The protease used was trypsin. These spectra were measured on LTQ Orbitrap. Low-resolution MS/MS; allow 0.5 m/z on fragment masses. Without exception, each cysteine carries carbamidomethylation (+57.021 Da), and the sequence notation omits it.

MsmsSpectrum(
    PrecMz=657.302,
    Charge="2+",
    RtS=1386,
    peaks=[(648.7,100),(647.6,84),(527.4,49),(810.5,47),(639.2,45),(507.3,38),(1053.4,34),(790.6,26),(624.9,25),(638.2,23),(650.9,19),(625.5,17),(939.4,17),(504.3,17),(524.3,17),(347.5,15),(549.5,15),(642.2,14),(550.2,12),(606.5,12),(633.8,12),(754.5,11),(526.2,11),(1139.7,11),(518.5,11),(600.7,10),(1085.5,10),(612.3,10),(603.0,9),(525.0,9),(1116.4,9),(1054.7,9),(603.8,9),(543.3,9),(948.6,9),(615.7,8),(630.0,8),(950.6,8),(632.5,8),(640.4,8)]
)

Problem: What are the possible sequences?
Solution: LFNEGM[+15.9949]VCTAR
ID confidence: high, 99%

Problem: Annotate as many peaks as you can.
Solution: 507.3 is y4, 606.5 is y5, 810.5 is y7, 939.4 is y8, 1053.4 is y9, 527.4 is y9²⁺, 504.3 is b4, 1139.7 is b10, 543.3 is b5-H2O, 790.6 is b7-NH3, 950.6 is b8-NH3, 347.5 is y3 or a3, 648.7 is precursor-H2O²⁺

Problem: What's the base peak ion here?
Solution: The peak at m/z 648.7 belongs to precursor-H2O²⁺, i.e. the whole peptide after loss of water.

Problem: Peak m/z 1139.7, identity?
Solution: The ion at m/z 1139.7 is b10, corresponding to the first 10 residues (LFNEGMVCTA), charge 1+.

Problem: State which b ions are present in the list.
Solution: b4 and b10.

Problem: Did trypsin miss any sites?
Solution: Zero missed sites.